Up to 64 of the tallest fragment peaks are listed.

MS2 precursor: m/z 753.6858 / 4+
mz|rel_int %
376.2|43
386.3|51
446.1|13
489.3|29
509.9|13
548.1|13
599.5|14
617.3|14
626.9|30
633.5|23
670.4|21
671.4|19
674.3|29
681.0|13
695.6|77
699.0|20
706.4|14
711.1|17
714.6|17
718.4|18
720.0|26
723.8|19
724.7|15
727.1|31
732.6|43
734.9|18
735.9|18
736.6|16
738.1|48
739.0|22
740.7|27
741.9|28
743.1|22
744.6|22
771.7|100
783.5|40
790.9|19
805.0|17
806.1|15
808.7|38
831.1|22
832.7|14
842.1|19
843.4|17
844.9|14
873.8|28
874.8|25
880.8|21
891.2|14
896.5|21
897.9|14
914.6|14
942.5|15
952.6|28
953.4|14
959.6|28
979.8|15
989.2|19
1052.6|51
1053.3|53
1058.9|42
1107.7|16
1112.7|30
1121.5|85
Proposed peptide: (+229.16)-LGAQALLGAAK(+42.01)MLLHSEQHPGQLK(+229.16) - 99%
Elemental formula: C129[13C]8H229N35[15N]2O36S
Calculated monoisotopic mass: 3010.7156 Da
Mass error: -0.5 ppm
Matched intensity: 37%
Bonds covered: 13 of 23
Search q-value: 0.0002
Organism: Homo sapiens
Peak assignments: b19++ 1121.5, y10++ 695.6, y5++ 386.3, b18++ 1052.6, y1 376.2, y17++ 1058.9, b6 783.5, y12++ 808.7, y9++ 626.9, y2 489.3, y4 674.3, b11++ 633.5, b7 896.5, b5 670.4, b12++ 699.0, b4 or y3-H2O 599.5, y3 617.3

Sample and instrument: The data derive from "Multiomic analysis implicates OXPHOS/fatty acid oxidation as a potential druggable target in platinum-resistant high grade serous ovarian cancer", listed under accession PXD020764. The material is from Homo sapiens. Sample conditions: material: cells; health: high grade serous ovarian cancer; extract: acetyl-lysine peptide enrichment (acetylome); multiplexed conditions: cell line pairs (platinum-sensitive and resistant), carboplatin 8 h, 24 h or vehicle, plus bridge channel. Peptides were generated by digestion with trypsin. The peptide ions were fragmented by CID; the mass spectrometer was Orbitrap Fusion. Fragments were measured at unit resolution, so match them within 0.5 m/z.